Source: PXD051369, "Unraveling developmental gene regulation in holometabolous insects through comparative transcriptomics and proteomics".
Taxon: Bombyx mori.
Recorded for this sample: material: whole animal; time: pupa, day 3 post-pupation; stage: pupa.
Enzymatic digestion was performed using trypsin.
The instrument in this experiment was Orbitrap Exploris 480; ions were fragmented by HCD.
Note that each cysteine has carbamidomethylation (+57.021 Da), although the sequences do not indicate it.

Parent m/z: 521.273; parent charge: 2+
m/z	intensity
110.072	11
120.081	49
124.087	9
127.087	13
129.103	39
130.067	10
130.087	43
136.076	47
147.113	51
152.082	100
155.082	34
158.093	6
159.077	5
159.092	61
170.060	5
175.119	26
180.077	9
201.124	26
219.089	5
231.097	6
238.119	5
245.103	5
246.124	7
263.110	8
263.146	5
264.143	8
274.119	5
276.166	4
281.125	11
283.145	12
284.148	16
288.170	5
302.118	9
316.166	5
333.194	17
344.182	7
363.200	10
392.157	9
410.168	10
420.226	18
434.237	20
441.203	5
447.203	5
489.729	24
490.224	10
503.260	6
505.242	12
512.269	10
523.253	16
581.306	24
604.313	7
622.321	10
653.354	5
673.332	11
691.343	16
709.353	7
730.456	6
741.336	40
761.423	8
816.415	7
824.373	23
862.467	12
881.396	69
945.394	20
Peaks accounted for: {"147.11": "y1", "333.19": "y2", "420.23": "y3", "761.42": "y6", "862.47": "y7", "180.08": "b1", "281.13": "b2", "410.17": "b3", "523.25": "b4", "622.32": "b5", "709.35": "b6", "129.10": "y1-18", "130.09": "y1-17", "316.17": "y2-17", "392.16": "b3-18", "505.24": "b4-18", "604.31": "b5-18", "691.34": "b6-18", "152.08": "a1", "512.27": "p-18^2", "231.10": "internal-TE", "246.12": "internal-SW-28", "274.12": "internal-SW", "344.18": "internal-TEL", "110.07": "imm(H)", "159.09": "imm(W)"}
Top hit: [+42.0106]-HTELVSWK
Assignment confidence: probable
Lower-ranked matches: none
Modified residues: acetylation on the N-terminus
Molecular formula: C48H72N12O14
Theoretical neutral mass: 1040.5291 Da
Intensity explained: 46%
Cleavages seen: 7 of 7
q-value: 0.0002
Measured neutral mass: 1040.531 Da
Residues whose order the peaks leave open: none